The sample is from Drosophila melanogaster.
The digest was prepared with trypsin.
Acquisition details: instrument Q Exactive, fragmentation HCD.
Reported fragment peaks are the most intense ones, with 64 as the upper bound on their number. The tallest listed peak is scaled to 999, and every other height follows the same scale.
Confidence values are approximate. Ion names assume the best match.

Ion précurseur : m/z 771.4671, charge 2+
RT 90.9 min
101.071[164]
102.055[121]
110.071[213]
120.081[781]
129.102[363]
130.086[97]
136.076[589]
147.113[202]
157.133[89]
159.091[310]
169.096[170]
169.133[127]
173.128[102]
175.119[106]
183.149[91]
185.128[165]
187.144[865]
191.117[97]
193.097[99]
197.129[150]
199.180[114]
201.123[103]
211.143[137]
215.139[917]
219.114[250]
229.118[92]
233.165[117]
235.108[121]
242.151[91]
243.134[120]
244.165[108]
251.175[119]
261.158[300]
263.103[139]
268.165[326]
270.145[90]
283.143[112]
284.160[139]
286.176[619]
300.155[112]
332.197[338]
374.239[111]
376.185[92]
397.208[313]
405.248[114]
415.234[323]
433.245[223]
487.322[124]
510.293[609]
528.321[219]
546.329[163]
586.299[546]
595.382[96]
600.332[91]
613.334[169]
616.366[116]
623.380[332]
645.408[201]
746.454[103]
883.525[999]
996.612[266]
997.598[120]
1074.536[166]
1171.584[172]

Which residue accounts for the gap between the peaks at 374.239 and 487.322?
Observed 113.083, residue mass 113.084, matched to leucine or isoleucine (L/I).

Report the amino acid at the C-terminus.
Lysine (K).

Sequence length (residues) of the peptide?
14 amino acid residues.

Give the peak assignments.
ion	m/z
y8+	883.525
b2+	215.139
a2+	187.144
Imm-F	120.081
b3+	286.176
PAVEL internal	510.293
y1-H2O+	129.102
LAF internal	332.197
PAVELI internal	623.380
b3-H2O+	268.165
b4-H2O+	415.234
PAVE internal	397.208
y2+	261.158
y9+	996.612
AF internal	219.114
b4+	433.245
b5-H2O+	528.321
y1+	147.113
PA internal	169.096
LA internal	185.128
b5+	546.329
b2-H2O+	197.129
IP internal	211.143
y4+	487.322
Imm-E	102.055
EL internal	243.134
y5+	616.366
a4+	405.248
AVE internal	300.155
y3+	374.239
VE-CO internal	201.123
AF-CO internal	191.117
y1-NH3+	130.086
VE internal	229.118
IP-CO internal	183.149
LA-CO internal	157.133

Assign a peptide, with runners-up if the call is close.
TLAFLIPAVELINK
Assignment confidence: 99%